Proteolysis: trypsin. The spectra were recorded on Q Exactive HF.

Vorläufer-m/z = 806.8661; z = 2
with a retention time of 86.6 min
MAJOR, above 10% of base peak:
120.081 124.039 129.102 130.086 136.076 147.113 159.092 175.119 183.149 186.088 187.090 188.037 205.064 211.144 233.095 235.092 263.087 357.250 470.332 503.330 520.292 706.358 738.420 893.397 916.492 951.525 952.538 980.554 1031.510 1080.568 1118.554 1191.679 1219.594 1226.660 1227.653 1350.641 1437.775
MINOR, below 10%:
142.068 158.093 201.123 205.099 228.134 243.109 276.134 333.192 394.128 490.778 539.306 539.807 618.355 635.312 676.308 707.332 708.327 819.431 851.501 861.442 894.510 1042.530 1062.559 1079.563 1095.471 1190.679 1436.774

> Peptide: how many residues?
Number of residues: 14.

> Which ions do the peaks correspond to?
{"y1": 175.119, "y4": 520.292, "y5": 635.312, "y6": 706.358, "y7": 819.431, "y8": 916.492, "y9": 1031.510, "y10": 1118.554, "y11": 1219.594, "y12": 1350.641, "b2": 263.087, "b3": 394.128, "y1-NH3": 158.093, "a2": 235.092}

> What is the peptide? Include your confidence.
MMMTSDPIADMLTR (99%)